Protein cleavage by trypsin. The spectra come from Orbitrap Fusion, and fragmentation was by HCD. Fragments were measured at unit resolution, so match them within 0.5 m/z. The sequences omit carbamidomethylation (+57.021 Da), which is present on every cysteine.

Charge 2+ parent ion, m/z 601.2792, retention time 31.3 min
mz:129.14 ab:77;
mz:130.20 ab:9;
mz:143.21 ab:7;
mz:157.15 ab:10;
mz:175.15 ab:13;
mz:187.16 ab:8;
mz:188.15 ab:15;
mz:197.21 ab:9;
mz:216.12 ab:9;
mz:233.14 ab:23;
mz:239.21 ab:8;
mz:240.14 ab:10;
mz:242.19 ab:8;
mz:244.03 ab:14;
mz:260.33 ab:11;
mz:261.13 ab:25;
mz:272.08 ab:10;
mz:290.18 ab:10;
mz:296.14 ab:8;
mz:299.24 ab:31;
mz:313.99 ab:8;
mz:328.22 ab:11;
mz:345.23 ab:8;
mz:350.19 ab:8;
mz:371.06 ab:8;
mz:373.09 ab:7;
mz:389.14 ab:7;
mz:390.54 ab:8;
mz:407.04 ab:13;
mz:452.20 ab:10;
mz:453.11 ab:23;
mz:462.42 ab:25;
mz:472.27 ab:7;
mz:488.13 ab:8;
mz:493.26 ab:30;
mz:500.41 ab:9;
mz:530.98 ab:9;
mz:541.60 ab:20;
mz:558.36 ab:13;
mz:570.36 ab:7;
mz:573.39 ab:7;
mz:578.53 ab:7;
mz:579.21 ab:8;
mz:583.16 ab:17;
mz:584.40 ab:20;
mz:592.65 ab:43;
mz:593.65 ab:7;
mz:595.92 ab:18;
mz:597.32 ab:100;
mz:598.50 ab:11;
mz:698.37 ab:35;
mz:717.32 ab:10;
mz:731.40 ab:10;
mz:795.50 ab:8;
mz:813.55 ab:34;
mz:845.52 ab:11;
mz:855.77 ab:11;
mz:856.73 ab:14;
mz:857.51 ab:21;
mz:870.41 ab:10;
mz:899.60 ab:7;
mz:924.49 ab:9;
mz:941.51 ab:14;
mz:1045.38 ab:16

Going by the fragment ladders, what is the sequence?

The neutral mass of the precursor (m/z 601.2792, 2+) is 1200.544 Da.

y series | from C-terminus | start H2O + H+ (19.018):
y1 175.15: +156.13 = R
y2 290.18: +115.03 = D
y4 500.41: +210.23 = a gap that fits L/I + P (order open)
y5 597.32: +96.91 = P
y6 698.37: +101.05 = T
y7 813.55: +115.18 = D
y8 941.51: +127.96 = K/Q
Gap between the last y ion and the whole peptide (MH+): 260.04 = a gap that fits E + M, or F + L/I, or L/I + M(+15.99), or P + Y (order open)

b series | from N-terminus | start H+ (1.007):
b2 261.13: +260.12 = a gap that fits E + M, or F + L/I, or L/I + M(+15.99), or P + Y (order open)
b3 389.14: +128.01 = K/Q

These steps get as far as (260.12 Da)(K/Q)DTP(210.23 Da)DR, leaving the gaps open.

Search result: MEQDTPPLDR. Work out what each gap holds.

260.12 = ME (calculated 260.083)
210.23 = PL (calculated 210.137)
Its calculated mass is 1200.544 Da, and the precursor gives 1200.544.

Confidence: 99%
What each peak is: 175.15 [y1], 290.18 [y2], 500.41 [y4], 597.32 [y5], 299.24 [y5^2+], 698.37 [y6], 813.55 [y7], 941.51 [y8], 261.13 [b2], 389.14 [b3], 157.15 [y1-H2O], 579.21 [y5-H2O], 795.50 [y7-H2O], 924.49 [y8-NH3], 233.14 [a2], 592.65 [precursor-H2O^2+], 598.50 [y5 isotope]